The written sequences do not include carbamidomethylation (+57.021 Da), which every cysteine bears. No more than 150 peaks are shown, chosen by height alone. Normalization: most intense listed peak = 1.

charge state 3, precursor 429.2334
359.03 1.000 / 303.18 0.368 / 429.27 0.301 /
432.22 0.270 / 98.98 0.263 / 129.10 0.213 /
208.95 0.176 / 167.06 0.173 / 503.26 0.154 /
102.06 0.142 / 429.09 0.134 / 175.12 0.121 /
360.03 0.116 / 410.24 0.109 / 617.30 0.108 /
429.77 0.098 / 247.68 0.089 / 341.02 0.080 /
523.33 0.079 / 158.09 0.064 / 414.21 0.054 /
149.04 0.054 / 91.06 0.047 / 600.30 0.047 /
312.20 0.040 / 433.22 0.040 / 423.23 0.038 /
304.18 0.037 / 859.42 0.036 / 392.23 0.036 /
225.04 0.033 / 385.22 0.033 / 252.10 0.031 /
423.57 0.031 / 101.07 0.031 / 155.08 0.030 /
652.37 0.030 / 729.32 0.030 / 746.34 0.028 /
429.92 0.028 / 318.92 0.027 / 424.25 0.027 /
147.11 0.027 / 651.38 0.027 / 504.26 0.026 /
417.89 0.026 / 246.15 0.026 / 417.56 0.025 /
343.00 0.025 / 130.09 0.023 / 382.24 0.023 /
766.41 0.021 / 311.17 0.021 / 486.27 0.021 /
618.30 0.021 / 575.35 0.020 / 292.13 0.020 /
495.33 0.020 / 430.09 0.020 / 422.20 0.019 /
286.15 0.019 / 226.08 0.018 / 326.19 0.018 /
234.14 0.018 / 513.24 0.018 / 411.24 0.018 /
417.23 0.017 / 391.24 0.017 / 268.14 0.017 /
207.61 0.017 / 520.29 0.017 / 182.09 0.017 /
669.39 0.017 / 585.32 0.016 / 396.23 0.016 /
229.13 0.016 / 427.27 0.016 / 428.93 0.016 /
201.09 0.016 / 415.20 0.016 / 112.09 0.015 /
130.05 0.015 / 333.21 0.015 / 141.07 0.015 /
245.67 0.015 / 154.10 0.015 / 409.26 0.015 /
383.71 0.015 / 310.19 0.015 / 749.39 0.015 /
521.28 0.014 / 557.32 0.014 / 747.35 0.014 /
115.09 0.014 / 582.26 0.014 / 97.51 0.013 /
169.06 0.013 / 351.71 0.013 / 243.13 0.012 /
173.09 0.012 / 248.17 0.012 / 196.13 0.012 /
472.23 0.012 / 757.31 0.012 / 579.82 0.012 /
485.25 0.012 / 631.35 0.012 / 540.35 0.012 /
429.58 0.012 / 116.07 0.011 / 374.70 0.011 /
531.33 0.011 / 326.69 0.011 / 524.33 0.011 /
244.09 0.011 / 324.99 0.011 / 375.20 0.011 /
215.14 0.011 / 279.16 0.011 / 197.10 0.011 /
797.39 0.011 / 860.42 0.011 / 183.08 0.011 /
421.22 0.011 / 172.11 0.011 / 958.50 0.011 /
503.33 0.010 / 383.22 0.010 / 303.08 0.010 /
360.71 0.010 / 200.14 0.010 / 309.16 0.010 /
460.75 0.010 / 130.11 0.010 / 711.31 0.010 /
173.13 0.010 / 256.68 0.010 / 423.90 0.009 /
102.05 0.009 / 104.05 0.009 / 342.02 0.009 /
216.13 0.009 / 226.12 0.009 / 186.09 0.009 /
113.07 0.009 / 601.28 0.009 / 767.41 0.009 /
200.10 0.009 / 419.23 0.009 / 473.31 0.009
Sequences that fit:
- QAKVLENAEGAR | very high, 99%
Mods: none; Formula: C53H92N18O19; Theoretical neutral mass: 1284.6786 Da; Matched intensity: 35%
Peak assignments:
303.18  y3+
432.22  y4+
503.26  y5+
102.06  imm. E
175.12  y1+
410.24  b4-NH3+
617.30  y6+
523.33  b5-NH3+
158.09  y1-NH3+
414.21  y4-H2O+
433.22  y4+ iso1
423.23  parent-H2O+++
304.18  y3+ iso1
859.42  y8+
423.57  parent-H2O+++ iso1
101.07  a1+
652.37  b6-NH3+
729.32  y7-NH3+
746.34  y7+
651.38  b6-H2O+
504.26  y5+ iso1
246.15  y2+
766.41  b7-NH3+
311.17  b3-NH3+
618.30  y6+ iso1
286.15  y3-NH3+
326.19  b6-H2O++
411.24  b4-NH3+ iso1
207.61  y4-H2O++
182.09  b2-H2O+
669.39  b6+
229.13  y2-NH3+
427.27  b4+
112.09  imm. R-NH3
409.26  b4-H2O+
383.71  b7-NH3++
310.19  b3-H2O+
747.35  y7+ iso1
485.25  y5-H2O+
540.35  b5+
326.69  b6-NH3++
524.33  b5-NH3+ iso1
860.42  y8+ iso1
183.08  b2-NH3+
172.11  a2+
958.50  y9+
383.22  b7-H2O++
309.16  y6++
423.90  parent-H2O+++ iso2
767.41  b7-NH3+ iso1
200.10  b2+
419.23  b8-NH3++
Looks chimeric with: RIDTNLNKVSK (3+), giving y1+ 147.11, y2+ 234.14, y3+ 333.21, b3+ 385.22, b4+ 486.27, y5+ 575.35

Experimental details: The study's record names Homo sapiens and Mus musculus. Cleavage enzyme: trypsin. Measurements were performed with Q Exactive as the instrument.